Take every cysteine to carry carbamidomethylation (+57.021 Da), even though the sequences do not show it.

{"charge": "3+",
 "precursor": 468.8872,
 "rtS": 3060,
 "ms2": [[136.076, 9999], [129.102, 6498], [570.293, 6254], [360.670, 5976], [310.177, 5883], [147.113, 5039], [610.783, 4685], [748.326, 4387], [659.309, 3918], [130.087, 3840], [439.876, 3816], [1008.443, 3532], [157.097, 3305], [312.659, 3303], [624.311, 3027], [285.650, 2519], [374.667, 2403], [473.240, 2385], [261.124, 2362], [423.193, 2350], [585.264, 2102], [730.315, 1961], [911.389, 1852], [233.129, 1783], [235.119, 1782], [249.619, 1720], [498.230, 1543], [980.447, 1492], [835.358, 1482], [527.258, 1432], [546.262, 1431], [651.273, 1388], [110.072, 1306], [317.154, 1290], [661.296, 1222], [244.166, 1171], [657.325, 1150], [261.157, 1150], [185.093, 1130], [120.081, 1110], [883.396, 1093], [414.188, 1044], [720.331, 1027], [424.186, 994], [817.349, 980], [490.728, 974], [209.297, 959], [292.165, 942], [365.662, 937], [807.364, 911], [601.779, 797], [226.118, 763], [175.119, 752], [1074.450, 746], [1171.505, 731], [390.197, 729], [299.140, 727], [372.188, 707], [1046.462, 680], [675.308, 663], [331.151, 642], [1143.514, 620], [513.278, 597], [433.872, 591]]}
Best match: SPERDYSPYYK
Assignment confidence: near certain, 99%
Other contenders: none found
Molecular formula: C64H89N15O21
Bond coverage: 9 of 10
Protein: Keratin, type I cytoskeletal 13 (KRT13, P13646)
Protein's organism: Homo sapiens
Measured neutral mass: 1403.640 Da
Residues whose order the peaks leave open: R4-D5
Ion assignments: 147.11 -> y1, 310.18 -> y2, 473.24 -> y3, 570.29 -> y4, 285.65 -> y4++, 657.33 -> y5, 546.26 -> y8++, 610.78 -> y9++, 659.31 -> y10++, 439.88 -> y10+++, 185.09 -> b2, 585.26 -> b5, 748.33 -> b6, 374.67 -> b6++, 835.36 -> b7, 129.10 -> y1-H2O, 130.09 -> y1-NH3, 292.17 -> y2-H2O, 601.78 -> y9-H2O++, 730.32 -> b6-H2O, 365.66 -> b6-H2O++, 817.35 -> b7-H2O, 157.10 -> a2, 720.33 -> a6, 807.36 -> a7, 233.13 -> int PY-CO, 261.12 -> int PY, 424.19 -> int PYY, 498.23 -> int PERD, 661.30 -> int PERDY, 136.08 -> Imm-Y

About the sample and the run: Taxon: Homo sapiens. Conditions of this sample: material: stimulated saliva; extract: LysC and trypsin digest; method: nano-LC C18 reversed phase, Q Exactive HF, top12 DDA HCD. Fragmentation by HCD.